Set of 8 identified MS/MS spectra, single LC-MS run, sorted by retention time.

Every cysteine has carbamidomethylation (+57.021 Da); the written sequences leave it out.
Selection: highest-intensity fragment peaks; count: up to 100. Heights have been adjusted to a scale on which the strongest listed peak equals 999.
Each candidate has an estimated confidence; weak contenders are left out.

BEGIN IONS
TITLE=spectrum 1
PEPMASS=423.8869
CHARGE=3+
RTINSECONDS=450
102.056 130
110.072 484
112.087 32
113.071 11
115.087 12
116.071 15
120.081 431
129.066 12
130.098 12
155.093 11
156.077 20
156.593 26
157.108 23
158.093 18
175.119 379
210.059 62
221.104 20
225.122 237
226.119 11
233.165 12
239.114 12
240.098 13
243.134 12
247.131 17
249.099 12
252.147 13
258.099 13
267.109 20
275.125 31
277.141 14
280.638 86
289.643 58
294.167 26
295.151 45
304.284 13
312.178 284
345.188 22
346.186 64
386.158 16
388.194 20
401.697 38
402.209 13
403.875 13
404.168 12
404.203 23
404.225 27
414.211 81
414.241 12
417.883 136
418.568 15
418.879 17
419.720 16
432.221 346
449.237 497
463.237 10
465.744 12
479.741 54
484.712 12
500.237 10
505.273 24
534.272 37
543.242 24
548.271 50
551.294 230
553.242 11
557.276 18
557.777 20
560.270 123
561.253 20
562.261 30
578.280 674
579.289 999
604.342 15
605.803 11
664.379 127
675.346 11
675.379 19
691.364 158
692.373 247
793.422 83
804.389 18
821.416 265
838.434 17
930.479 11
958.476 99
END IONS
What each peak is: y1 +R at 175.119 | y2 +H at 312.178 | y2²⁺ at 156.593 | y3 +H at 449.237 | y3²⁺ at 225.122 | y4 +E at 578.280 | y4²⁺ at 289.643 | y5 +I at 691.364 | y5²⁺ at 346.186 | y6 +F at 838.434 | y6²⁺ at 419.720 | y7²⁺ +S at 463.237 | y9²⁺ +ST at 557.276 | b3 +RST at 345.188 | b4 +S at 432.221 | b5 +F at 579.289 | b6 +I at 692.373 | b7 +E at 821.416 | b8 +H at 958.476 | b8²⁺ at 479.741 | b9²⁺ +H at 548.271 | y1-H2O at 157.108 | y1-NH3 at 158.093 | y2-H2O at 294.167 | y2-NH3 at 295.151 | y4-H2O at 560.270 | y4-NH3 at 561.253 | y4-H2O²⁺ at 280.638 | b4-H2O at 414.211 | b5-NH3 at 562.261 | b6-NH3 at 675.346 | b7-NH3 at 804.389 | b7-H2O²⁺ at 402.209 | a4 at 404.225 | a5 at 551.294 | a6 at 664.379 | a7 at 793.422 | a8 at 930.479 | precursor-H2O³⁺ at 417.883 | EH-CO internal at 239.114 | IE internal at 243.134 | HH-CO internal at 247.131 | EH-H2O internal at 249.099 | EH internal at 267.109 | HH internal at 275.125 | EHH-H2O internal at 386.158 | EHH internal at 404.168 | imm E at 102.056 | imm H at 110.072 | imm R-NH3 at 112.087 | imm F at 120.081 | y9²⁺ 13C at 557.777
Interpretation: RSTSFIEHHR
Probability correct: 0.99
Competing matches: none in contention
Explained intensity: 92% | Bond coverage: 8 of 9

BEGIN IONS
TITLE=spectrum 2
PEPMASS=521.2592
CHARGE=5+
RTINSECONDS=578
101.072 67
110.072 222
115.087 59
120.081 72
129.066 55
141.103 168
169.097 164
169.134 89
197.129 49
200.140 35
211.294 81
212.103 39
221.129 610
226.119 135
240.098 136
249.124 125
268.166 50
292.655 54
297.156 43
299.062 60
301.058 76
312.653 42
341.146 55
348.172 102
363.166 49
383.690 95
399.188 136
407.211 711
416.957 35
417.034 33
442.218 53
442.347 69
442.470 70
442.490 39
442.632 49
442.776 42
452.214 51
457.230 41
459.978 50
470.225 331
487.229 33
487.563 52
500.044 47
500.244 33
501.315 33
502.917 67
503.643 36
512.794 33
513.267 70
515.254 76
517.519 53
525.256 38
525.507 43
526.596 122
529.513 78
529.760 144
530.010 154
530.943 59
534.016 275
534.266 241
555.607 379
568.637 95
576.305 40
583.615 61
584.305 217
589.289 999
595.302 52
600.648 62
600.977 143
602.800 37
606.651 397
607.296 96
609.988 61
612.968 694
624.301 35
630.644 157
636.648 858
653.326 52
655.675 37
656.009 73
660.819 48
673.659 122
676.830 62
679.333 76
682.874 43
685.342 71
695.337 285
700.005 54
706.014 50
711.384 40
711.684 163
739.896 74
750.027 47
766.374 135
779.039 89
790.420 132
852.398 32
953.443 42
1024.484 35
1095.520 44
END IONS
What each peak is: y6²⁺ at 407.211 | y11²⁺ at 685.342 | y11³⁺ at 457.230 | y12³⁺ +H at 502.917 | y13³⁺ +A at 526.596 | y14³⁺ +S at 555.607 | y15³⁺ +T at 589.289 | y16³⁺ +A at 612.968 | y17³⁺ +A at 636.648 | y18³⁺ +Q at 679.333 | y19³⁺ +P at 711.684 | y20³⁺ +D at 750.027 | y21³⁺ +S at 779.039 | b2 +AP at 169.097 | b3 +V at 268.166 | b5 +SD at 470.225 | b7 +PQ at 695.337 | b8 +A at 766.374 | y11-NH3²⁺ at 676.830 | b5-H2O at 452.214 | a2 at 141.103 | PV-CO internal at 169.134 | PV internal at 197.129 | PQ internal at 226.119 | PQA internal at 297.156 | DPQ internal at 341.146 | PVSD internal at 399.188 | PVSDPQ internal at 624.301 | imm Q at 101.072 | imm H at 110.072
Interpretation: APVSDPQAATSAHPSSREPRPCQR
Probability correct: 0.98
Competing matches: none in contention
Explained intensity: 52% | Bond coverage: 13 of 23

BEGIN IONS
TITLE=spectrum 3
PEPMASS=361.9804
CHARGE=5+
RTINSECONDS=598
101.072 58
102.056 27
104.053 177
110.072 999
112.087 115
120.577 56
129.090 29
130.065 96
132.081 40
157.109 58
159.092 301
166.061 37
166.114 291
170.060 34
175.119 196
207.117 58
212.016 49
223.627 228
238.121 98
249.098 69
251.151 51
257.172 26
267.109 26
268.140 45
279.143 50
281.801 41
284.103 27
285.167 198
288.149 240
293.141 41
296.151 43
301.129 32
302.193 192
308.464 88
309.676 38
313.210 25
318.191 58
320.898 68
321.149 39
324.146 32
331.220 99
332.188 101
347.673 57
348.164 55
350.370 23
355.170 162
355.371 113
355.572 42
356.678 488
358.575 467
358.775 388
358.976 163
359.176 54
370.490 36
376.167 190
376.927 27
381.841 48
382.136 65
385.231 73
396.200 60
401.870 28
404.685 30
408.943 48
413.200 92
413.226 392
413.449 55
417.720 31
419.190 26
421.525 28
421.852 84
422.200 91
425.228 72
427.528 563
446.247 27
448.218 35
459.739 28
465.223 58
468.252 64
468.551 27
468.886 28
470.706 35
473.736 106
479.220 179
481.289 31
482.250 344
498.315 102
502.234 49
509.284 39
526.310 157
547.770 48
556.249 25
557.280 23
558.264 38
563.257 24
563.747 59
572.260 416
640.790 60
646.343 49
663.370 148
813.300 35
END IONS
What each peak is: y1 +R at 175.119 | y2 +R at 331.220 | y2²⁺ at 166.114 | y3 +D at 446.247 | y3²⁺ at 223.627 | y4²⁺ +E at 288.149 | y5²⁺ +H at 356.678 | y5³⁺ at 238.121 | y6²⁺ +M at 422.200 | y6³⁺ at 281.801 | y7²⁺ +N at 479.220 | y8²⁺ +W at 572.260 | y8³⁺ at 381.841 | y9²⁺ +H at 640.790 | y9³⁺ at 427.528 | y10³⁺ +L at 465.223 | b2 +RQ at 285.167 | b3 +Q at 413.226 | b3²⁺ at 207.117 | b4 +L at 526.310 | b5 +H at 663.370 | b5²⁺ at 332.188 | b6²⁺ +W at 425.228 | b7²⁺ +N at 482.250 | b8²⁺ +M at 547.770 | y1-H2O at 157.109 | y2-H2O at 313.210 | y4-H2O at 557.280 | y4-NH3 at 558.264 | y4-H2O²⁺ at 279.143 | y5-H2O²⁺ at 347.673 | y5-NH3²⁺ at 348.164 | y7-NH3²⁺ at 470.706 | y8-H2O²⁺ at 563.257 | y8-NH3²⁺ at 563.747 | b2-NH3 at 268.140 | b3-NH3 at 396.200 | b4-NH3 at 509.284 | b5-NH3 at 646.343 | b7-NH3²⁺ at 473.736 | a2 at 257.172 | a3 at 385.231 | a4 at 498.315 | precursor-NH3⁵⁺ at 358.575 | HE-H2O internal at 249.098 | LH internal at 251.151 | HE internal at 267.109 | HW-CO internal at 296.151 | WN internal at 301.129 | HW internal at 324.146 | HED internal at 382.136 | imm Q at 101.072 | imm E at 102.056 | imm M at 104.053 | imm H at 110.072 | imm R-NH3 at 112.087 | imm W at 159.092 | precursor-NH3⁵⁺ 13C at 358.775 | precursor-NH3⁵⁺ 13C2 at 358.976 | precursor-NH3⁵⁺ 13C3 at 359.176
Interpretation: RQQLHWNMHEDRR
Probability correct: 0.99
Competing matches: none in contention
Explained intensity: 79% | Bond coverage: 11 of 12

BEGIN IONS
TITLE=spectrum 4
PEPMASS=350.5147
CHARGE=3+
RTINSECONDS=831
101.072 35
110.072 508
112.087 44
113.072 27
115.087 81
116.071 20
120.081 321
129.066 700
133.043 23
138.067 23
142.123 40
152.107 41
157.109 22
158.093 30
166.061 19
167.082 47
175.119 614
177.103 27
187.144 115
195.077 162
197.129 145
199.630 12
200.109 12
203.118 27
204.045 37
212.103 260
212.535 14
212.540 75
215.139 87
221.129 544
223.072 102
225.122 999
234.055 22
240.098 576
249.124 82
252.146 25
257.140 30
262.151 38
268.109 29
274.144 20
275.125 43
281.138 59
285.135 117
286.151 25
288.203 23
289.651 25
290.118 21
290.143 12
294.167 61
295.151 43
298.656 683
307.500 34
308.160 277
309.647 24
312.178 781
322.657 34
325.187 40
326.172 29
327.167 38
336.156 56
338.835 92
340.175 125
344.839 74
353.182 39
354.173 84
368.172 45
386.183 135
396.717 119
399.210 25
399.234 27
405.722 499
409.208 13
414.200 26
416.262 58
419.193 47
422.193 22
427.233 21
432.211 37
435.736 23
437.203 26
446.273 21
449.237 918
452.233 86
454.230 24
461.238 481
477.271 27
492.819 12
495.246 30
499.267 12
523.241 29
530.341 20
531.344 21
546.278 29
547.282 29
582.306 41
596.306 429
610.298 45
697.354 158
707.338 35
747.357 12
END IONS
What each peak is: y1 +R at 175.119 | y2 +H at 312.178 | y3 +H at 449.237 | y3²⁺ at 225.122 | y4 +F at 596.306 | y4²⁺ at 298.656 | y5 +T at 697.354 | y6²⁺ +L at 405.722 | b2 +[-17.0265]-QQ at 240.098 | b3 +L at 353.182 | b4 +T at 454.230 | y1-H2O at 157.109 | y1-NH3 at 158.093 | y2-H2O at 294.167 | y2-NH3 at 295.151 | y3-NH3 at 432.211 | y4-NH3²⁺ at 290.143 | y5-H2O²⁺ at 340.175 | y6-H2O²⁺ at 396.717 | y7-NH3²⁺ at 461.238 | b2-NH3 at 223.072 | b3-NH3 at 336.156 | b4-NH3 at 437.203 | a2 at 212.103 | a3 at 325.187 | precursor-NH3³⁺ at 344.839 | LT-CO internal at 187.144 | LT-H2O internal at 197.129 | LT internal at 215.139 | TF-CO internal at 221.129 | TF internal at 249.124 | FH-CO internal at 257.140 | HH internal at 275.125 | FH internal at 285.135 | TFH-H2O internal at 368.172 | TFH internal at 386.183 | FHH internal at 422.193 | LTFH internal at 499.267 | TFHH internal at 523.241 | imm Q at 101.072 | imm H at 110.072 | imm R-NH3 at 112.087 | imm F at 120.081
Interpretation: [-17.0265]-QQLTFHHR
Probability correct: 0.99
Competing matches: none in contention
Explained intensity: 76% | Bond coverage: 6 of 7

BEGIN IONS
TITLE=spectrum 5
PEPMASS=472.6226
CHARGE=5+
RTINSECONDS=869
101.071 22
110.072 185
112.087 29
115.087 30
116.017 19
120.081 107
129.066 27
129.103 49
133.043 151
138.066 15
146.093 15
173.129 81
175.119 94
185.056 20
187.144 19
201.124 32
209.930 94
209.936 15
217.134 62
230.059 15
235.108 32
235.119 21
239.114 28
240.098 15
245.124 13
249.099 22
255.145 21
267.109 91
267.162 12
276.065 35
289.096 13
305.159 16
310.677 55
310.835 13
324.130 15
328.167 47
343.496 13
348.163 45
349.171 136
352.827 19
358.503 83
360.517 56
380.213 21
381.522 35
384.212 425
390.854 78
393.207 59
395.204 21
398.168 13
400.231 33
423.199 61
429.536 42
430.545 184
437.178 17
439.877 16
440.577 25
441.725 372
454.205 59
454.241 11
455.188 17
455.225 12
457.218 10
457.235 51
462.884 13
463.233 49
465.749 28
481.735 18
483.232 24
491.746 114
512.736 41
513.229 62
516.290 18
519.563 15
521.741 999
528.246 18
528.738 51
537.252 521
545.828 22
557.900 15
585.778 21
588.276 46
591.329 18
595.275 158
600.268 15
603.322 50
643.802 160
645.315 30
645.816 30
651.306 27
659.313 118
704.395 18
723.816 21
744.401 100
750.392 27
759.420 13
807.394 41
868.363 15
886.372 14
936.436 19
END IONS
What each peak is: y1 +R at 175.119 | y4²⁺ +TTR at 267.162 | y5²⁺ +S at 310.677 | y6²⁺ +F at 384.212 | y7²⁺ +D at 441.725 | y8²⁺ +C at 521.741 | y8³⁺ at 348.163 | y9²⁺ +F at 595.275 | y10²⁺ +P at 643.802 | y10³⁺ at 429.536 | y11²⁺ +C at 723.816 | b2 +HE at 267.109 | b3 +G at 324.130 | b4 +V at 423.199 | b7²⁺ +KPH at 393.207 | b8²⁺ +Q at 457.235 | b8³⁺ at 305.159 | b9²⁺ +C at 537.252 | b9³⁺ at 358.503 | b10²⁺ +P at 585.778 | b10³⁺ at 390.854 | b11²⁺ +F at 659.313 | b11³⁺ at 439.877 | y4-NH3 at 516.290 | y5-NH3 at 603.322 | y6-NH3 at 750.392 | y8-H2O²⁺ at 512.736 | y8-NH3²⁺ at 513.229 | b2-H2O at 249.099 | b9-H2O²⁺ at 528.246 | b9-NH3²⁺ at 528.738 | a2 at 239.114 | a4 at 395.204 | FS internal at 235.108 | PH internal at 235.119 | CD internal at 276.065 | QC internal at 289.096 | imm Q at 101.071 | imm H at 110.072 | imm R-NH3 at 112.087 | imm F at 120.081 | imm C(cam) at 133.043
Interpretation: HEGVKPHQCPFCDFSTTRR
Probability correct: 0.99
Competing matches: none in contention
Explained intensity: 70% | Bond coverage: 13 of 18

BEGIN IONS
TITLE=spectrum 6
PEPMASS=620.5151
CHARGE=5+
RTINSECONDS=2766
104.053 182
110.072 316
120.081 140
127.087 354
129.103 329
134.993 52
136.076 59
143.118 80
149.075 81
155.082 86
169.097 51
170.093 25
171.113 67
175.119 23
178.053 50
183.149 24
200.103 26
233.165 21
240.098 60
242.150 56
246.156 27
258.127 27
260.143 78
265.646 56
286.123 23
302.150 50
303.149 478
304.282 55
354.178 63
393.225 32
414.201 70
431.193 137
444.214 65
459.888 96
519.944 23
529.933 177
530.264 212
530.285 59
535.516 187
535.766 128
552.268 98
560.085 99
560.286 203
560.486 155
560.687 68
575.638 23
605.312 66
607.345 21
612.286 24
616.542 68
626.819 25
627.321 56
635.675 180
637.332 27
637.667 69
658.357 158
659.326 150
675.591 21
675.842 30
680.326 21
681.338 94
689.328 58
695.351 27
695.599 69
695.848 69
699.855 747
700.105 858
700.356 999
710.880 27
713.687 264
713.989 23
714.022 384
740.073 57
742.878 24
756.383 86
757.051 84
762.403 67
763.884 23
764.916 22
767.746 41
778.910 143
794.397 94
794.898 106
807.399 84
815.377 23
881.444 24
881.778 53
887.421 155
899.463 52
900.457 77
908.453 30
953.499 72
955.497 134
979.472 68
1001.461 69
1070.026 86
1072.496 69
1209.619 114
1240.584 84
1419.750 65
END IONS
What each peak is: y1 +R at 175.119 | y2 +A at 246.156 | y3 +F at 393.225 | y4 +H at 530.285 | y4²⁺ at 265.646 | y5 +E at 659.326 | y7 +PM at 887.421 | y7²⁺ at 444.214 | y8 +N at 1001.461 | y9 +A at 1072.496 | y11 +PA at 1240.584 | y11³⁺ at 414.201 | y12²⁺ +H at 689.328 | y12³⁺ at 459.888 | y14²⁺ +PL at 794.397 | y14³⁺ at 529.933 | y16²⁺ +LD at 908.453 | y18³⁺ +PE at 681.338 | y19²⁺ +P at 1070.026 | y19³⁺ at 713.687 | y23³⁺ at 881.444 | y24³⁺ +G at 900.457 | y25⁵⁺ +P at 560.085 | b2 +[+43.0058]-MK at 303.149 | b13²⁺ at 756.383 | y11-NH3²⁺ at 612.286 | y12-H2O²⁺ at 680.326 | b2-NH3 at 286.123 | b7-NH3 at 815.377 | PGF internal at 302.150 | PAAN internal at 354.178 | PGFE internal at 431.193 | PGFEV internal at 530.264 | PPELD internal at 552.268 | PGFEVK internal at 658.357 | imm M at 104.053 | imm H at 110.072 | imm F at 120.081 | y25⁵⁺ 13C at 560.286 | y25⁵⁺ 13C2 at 560.486 | y25⁵⁺ 13C3 at 560.687 | y19³⁺ 13C at 714.022 | y14²⁺ 13C at 794.898 | y23³⁺ 13C at 881.778
Interpretation: [+43.0058]-MKPGFEVKPPELDPLHPAANPMEHFAR
Probability correct: 0.95
Competing matches: none in contention
Explained intensity: 44% | Bond coverage: 17 of 26

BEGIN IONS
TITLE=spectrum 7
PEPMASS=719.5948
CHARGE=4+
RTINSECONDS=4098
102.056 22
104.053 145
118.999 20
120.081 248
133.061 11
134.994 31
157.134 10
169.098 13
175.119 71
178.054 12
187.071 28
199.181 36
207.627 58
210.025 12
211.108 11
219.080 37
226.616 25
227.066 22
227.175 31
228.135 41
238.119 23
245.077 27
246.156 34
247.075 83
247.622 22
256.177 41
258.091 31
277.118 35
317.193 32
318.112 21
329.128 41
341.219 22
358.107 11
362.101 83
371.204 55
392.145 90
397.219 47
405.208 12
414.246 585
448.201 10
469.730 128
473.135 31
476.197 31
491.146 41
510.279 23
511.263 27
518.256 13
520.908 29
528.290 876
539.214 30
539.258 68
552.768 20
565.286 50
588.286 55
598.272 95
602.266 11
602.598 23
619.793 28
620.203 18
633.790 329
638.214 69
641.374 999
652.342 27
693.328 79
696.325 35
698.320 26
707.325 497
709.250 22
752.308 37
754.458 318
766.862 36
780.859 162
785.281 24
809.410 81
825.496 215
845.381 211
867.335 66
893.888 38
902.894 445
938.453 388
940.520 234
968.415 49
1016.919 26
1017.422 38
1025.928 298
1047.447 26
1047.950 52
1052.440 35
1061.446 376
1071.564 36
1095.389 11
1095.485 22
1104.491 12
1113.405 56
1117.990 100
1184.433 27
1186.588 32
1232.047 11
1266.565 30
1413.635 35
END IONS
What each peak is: y1 +R at 175.119 | y2 +A at 246.156 | y3 +A at 317.193 | y4 +P at 414.246 | y4²⁺ at 207.627 | y5 +N at 528.290 | y6 +L at 641.374 | y7 +L at 754.458 | y8 +A at 825.496 | y9 +D at 940.520 | y10 +M at 1071.564 | y11 +D at 1186.588 | b2 +VR at 256.177 | b3 +N[+0.9840] at 371.204 | b5 +GH at 565.286 | b6 +M at 696.325 | b7 +L at 809.410 | b7²⁺ at 405.208 | b8 +E at 938.453 | b8²⁺ at 469.730 | b9²⁺ +P at 518.256 | b10²⁺ +C at 598.272 | b11 +A at 1266.565 | b11²⁺ at 633.790 | b12 +F at 1413.635 | b12²⁺ at 707.325 | b13²⁺ +F at 780.859 | b13³⁺ at 520.908 | b14²⁺ +E at 845.381 | b15²⁺ +D at 902.894 | b15³⁺ at 602.266 | b16²⁺ +M at 968.415 | b17²⁺ +D at 1025.928 | b18²⁺ +A at 1061.446 | b19²⁺ +L at 1117.990 | y4-NH3 at 397.219 | y5-NH3 at 511.263 | b12-H2O²⁺ at 698.320 | b15-H2O²⁺ at 893.888 | b17-H2O²⁺ at 1016.919 | b17-NH3²⁺ at 1017.422 | b18-H2O²⁺ at 1052.440 | PA internal at 169.098 | DA internal at 187.071 | LL-CO internal at 199.181 | DM-CO internal at 219.080 | ED-H2O internal at 227.066 | LL internal at 227.175 | LN internal at 228.135 | ED internal at 245.077 | DM internal at 247.075 | PC internal at 258.091 | FE internal at 277.118 | MDA internal at 318.112 | PCA internal at 329.128 | LLN internal at 341.219 | DMD internal at 362.101 | FED internal at 392.145 | PCAF internal at 476.197 | EDMD internal at 491.146 | FFED internal at 539.214 | PCAFFE internal at 752.308 | imm E at 102.056 | imm M at 104.053 | imm F at 120.081 | b15³⁺ 13C at 602.598
Interpretation: VRN[+0.9840]GHMLEPCAFFEDMDALLNPAAR
Probability correct: 0.90
Competing matches: none in contention
Explained intensity: 90% | Bond coverage: 22 of 24

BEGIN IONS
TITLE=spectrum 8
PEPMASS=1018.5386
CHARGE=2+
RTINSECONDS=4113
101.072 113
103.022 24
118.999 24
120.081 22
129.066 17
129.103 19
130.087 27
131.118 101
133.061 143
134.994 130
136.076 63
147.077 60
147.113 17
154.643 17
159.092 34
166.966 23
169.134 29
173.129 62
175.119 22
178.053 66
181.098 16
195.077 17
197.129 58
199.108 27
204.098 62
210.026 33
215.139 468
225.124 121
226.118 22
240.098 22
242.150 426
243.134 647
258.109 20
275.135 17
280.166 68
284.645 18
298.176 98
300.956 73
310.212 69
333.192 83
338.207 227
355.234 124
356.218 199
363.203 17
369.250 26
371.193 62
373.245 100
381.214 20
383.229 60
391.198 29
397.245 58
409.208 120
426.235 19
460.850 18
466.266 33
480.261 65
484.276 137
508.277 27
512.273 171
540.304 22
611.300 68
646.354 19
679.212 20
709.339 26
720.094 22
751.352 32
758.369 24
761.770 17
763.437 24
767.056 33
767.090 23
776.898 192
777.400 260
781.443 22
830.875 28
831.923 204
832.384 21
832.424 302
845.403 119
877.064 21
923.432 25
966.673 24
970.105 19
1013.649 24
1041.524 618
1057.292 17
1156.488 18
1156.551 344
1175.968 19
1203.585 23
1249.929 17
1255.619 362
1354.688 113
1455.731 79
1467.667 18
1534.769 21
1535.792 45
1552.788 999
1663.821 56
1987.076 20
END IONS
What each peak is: y1 +K at 147.113 | y2 +W at 333.192 | y3 +F at 480.261 | y4 +M at 611.300 | y5 +F at 758.369 | y6 +S at 845.403 | y8 +PV at 1041.524 | y9 +D at 1156.551 | y10 +V at 1255.619 | y11 +V at 1354.688 | y12 +T at 1455.731 | y13 +P at 1552.788 | y13²⁺ at 776.898 | b2 +EI at 243.134 | b3 +I at 356.218 | b4 +Q at 484.276 | b7 +PTV at 781.443 | y1-H2O at 129.103 | y1-NH3 at 130.087 | y13-H2O at 1534.769 | y14-NH3 at 1663.821 | y14-H2O²⁺ at 831.923 | b2-H2O at 225.124 | b3-H2O at 338.207 | b4-H2O at 466.266 | b7-H2O at 763.437 | a2 at 215.139 | PV-CO internal at 169.134 | PT-H2O internal at 181.098 | PV internal at 197.129 | PT internal at 199.108 | QP internal at 226.118 | IQ internal at 242.150 | PTV-H2O internal at 280.166 | PTV internal at 298.176 | IIQ internal at 355.234 | PTVV internal at 397.245 | QPTV internal at 426.235 | PTVVD internal at 512.273 | PVSFMF internal at 709.339 | imm Q at 101.072 | imm F at 120.081 | imm W at 159.092 | y13²⁺ 13C at 777.400 | y14-H2O²⁺ 13C at 832.424
Interpretation: EIIQPTVVDPVSFMFWK
Probability correct: 0.99
Competing matches: none in contention
Explained intensity: 77% | Bond coverage: 14 of 16

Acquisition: The sample was prepared from Homo sapiens. The sample: strain: U2OS; material: cells; method: Q Exactive HF; fraction: F5. The protease here was trypsin. Fragmentation type: HCD.